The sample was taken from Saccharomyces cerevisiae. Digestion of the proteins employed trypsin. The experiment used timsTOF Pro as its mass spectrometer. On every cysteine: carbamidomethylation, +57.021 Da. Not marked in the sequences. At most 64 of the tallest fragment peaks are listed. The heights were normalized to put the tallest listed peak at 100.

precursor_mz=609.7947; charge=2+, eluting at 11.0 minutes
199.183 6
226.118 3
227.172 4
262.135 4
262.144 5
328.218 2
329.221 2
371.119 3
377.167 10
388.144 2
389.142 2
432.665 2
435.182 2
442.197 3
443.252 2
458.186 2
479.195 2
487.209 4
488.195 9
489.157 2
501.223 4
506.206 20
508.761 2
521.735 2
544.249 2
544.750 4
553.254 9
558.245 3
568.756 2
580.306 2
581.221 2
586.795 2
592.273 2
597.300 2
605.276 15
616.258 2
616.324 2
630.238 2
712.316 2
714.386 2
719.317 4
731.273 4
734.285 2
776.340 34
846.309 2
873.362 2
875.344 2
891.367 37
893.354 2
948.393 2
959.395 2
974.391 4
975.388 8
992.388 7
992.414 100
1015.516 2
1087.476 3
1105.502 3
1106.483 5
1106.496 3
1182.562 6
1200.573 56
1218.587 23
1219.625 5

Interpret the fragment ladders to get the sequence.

The uncharged mass of the precursor at m/z 609.7947 (2+) is 1217.575 Da.

y ladder, starting at 19.018 for water plus a proton, read from the C-terminus:
y2 262.135: +243.117 = a gap consistent with D + K, or G + W, or R + S
y3 377.167: +115.032 = D
y4 506.206: +129.039 = E
y5 605.276: +99.070 = V
y6 719.317: +114.041 = N
y7 776.340: +57.023 = G
y8 891.367: +115.027 = D
y9 992.414: +101.047 = T
y10 1105.502: +113.088 = L/I
From: last y ion; to: whole peptide (MH+); difference: 113.08 = L/I

b ladder as read from the N-terminus, with a proton (1.007) as the base:
b2 227.172: +226.165 = a mass that would fit L/I + L/I
b3 328.218: +101.046 = T
b4 443.252: +115.034 = D

So far the sequence reads LLTDGNVED(243.117 Da), with masses in place of the unread parts. Leu and Ile weigh the same, so both are written L.

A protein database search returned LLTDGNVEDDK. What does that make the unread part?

243.117 = DK (calculated 243.122)
The whole peptide comes to 1217.578 Da, against 1217.575 measured.

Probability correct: 0.99
Annotation: 199.183 [a(2)] | 227.172 [b(2)] | 262.135 [y(2)] | 328.218 [b(3)] | 377.167 [y(3)] | 388.144 [int(TDGN)] | 443.252 [b(4)] | 458.186 [int(NVED)] | 488.195 [y(4)-H2O] | 506.206 [y(4)] | 544.249 [y(10)-H2O^2] | 544.750 [y(10)-NH3^2] | 553.254 [y(10)^2] | 605.276 [y(5)] | 719.317 [y(6)] | 776.340 [y(7)] | 873.362 [y(8)-H2O] | 891.367 [y(8)] | 974.391 [y(9)-H2O] | 975.388 [y(9)-NH3] | 992.414 [y(9)] | 1087.476 [y(10)-H2O] | 1105.502 [y(10)] | 1106.496 [y(10)+i] | 1218.587 [precursor]